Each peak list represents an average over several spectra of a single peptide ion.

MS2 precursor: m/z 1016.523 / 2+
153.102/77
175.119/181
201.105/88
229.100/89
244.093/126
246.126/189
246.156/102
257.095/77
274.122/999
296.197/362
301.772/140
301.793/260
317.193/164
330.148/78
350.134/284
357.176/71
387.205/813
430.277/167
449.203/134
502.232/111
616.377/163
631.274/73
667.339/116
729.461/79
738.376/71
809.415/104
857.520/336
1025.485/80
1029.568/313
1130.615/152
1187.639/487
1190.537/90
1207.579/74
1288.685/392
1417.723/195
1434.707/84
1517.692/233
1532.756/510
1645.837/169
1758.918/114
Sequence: IC(cam)LIDETGTGDGALSVLAAR
Confidence in the match: near certain
PTMs: carbamidomethylation on C2
Elemental formula: C85H146N24O31S
Explained intensity: 70%
Protein match: Ribosomal RNA small subunit methyltransferase J (rsmJ, P68567)
Protein's organism: Escherichia coli
Residues whose order the peaks leave open: I1-C2, G10-D11, G12-A13, S15-V16
Peak assignments:
175.119	y1
244.093	internal-DGA
246.126	a2
246.156	y2
274.122	b2
317.193	y3
357.176	internal-DGAL
387.205	b3
430.277	y4
502.232	internal-C(cam)LID
616.377	y6
729.461	y7
857.520	y9
1029.568	y11
1130.615	y12
1187.639	y13
1288.685	y14
1417.723	y15
1532.756	y16
1645.837	y17
1758.918	y18

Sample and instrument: Sample origin: Escherichia coli. Fragmentation was done with HCD.